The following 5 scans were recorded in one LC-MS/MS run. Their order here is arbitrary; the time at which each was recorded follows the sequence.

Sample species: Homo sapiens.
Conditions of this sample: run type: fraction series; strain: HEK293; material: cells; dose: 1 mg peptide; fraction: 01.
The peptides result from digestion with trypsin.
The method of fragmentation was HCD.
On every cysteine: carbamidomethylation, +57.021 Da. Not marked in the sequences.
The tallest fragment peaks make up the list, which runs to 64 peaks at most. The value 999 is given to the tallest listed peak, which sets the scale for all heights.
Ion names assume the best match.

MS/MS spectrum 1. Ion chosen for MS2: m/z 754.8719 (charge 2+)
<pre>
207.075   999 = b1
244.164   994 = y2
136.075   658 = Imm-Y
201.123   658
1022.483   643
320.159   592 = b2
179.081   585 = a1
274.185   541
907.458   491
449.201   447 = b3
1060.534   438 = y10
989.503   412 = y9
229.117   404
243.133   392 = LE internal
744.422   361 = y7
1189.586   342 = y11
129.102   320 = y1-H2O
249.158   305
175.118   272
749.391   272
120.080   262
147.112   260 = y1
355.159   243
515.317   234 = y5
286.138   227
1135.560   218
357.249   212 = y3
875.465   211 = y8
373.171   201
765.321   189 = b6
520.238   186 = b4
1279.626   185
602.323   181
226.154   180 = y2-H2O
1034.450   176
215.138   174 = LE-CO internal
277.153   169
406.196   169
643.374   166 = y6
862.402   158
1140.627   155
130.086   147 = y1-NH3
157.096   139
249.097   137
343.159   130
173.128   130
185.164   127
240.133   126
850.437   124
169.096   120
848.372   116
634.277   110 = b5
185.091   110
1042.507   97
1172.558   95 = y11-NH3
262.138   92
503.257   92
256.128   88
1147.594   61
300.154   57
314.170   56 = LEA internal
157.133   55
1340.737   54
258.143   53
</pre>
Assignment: (carb)-YLEANMTQSALPK, probability 99%
Recorded at 87.0 min

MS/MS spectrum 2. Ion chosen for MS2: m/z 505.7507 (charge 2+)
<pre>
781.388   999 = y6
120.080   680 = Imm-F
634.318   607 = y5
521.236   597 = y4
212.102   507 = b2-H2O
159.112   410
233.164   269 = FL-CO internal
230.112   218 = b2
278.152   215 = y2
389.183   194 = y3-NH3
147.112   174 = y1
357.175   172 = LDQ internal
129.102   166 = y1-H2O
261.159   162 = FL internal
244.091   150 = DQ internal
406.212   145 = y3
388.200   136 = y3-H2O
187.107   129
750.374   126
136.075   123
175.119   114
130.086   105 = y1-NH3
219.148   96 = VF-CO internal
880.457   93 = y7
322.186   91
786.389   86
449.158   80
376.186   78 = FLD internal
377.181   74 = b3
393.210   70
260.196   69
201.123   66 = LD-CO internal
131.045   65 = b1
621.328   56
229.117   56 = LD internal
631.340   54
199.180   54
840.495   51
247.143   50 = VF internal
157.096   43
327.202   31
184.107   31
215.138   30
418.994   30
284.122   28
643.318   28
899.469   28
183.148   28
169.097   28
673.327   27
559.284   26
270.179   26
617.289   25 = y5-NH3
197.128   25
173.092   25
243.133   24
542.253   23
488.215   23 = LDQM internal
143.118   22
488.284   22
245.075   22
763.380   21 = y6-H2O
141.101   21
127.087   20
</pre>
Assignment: (carb)-SVFLDQMK, probability 99%
Recorded at 81.8 min

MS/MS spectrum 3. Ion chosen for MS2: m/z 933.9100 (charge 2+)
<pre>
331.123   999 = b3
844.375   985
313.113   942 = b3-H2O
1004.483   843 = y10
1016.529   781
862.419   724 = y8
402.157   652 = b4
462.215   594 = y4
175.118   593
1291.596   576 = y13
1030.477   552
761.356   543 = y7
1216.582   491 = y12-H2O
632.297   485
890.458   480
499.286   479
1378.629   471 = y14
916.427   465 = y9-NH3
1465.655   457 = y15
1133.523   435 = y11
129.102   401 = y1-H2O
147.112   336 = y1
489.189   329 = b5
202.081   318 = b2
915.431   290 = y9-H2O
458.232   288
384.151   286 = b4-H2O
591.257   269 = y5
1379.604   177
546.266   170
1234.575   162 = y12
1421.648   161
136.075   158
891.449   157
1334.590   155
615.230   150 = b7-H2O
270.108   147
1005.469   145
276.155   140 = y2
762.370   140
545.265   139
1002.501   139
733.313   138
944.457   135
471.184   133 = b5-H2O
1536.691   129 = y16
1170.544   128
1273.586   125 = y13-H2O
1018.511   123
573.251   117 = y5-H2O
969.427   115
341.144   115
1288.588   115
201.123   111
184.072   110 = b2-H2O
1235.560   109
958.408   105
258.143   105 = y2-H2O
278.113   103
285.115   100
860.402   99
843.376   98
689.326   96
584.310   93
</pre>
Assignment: (carb)-GTEASSGTEAATGLEGEEK, probability 99%
Recorded at 27.4 min

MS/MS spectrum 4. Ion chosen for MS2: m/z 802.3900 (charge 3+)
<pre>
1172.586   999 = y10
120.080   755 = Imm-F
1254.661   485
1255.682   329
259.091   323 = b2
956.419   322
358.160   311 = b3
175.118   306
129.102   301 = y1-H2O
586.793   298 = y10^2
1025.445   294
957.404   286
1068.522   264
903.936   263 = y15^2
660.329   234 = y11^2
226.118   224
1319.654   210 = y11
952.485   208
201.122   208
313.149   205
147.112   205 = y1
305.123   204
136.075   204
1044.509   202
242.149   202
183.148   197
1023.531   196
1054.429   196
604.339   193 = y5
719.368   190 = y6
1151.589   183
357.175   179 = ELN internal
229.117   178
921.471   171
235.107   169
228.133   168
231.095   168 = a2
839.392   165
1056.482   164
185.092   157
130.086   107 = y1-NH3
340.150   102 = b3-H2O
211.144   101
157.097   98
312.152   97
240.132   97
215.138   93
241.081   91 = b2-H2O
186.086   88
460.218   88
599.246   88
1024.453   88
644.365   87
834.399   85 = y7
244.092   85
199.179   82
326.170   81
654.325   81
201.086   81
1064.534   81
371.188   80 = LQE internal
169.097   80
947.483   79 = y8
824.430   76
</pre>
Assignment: EEVLQELNMFPQLDDEATRK, probability 99%
Recorded at 112.0 min

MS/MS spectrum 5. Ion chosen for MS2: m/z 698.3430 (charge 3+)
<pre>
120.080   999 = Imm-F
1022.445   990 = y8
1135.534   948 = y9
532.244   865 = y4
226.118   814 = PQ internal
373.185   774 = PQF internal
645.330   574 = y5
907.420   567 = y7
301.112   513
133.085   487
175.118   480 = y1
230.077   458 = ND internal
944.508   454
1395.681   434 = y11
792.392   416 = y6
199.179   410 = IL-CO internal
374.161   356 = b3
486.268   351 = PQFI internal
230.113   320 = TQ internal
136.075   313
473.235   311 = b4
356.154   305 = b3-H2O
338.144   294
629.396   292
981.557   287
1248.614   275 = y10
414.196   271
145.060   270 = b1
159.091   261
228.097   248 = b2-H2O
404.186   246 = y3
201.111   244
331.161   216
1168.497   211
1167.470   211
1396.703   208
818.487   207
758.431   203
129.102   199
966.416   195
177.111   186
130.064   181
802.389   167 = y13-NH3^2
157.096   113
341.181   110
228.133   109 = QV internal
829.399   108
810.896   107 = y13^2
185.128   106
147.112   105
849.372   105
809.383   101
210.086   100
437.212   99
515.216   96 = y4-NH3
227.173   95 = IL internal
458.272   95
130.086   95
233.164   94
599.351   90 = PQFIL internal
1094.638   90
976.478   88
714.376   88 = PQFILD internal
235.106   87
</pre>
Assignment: (carb)-TTQVPQFILDDFIQNDR, probability 99%
Recorded at 169.8 min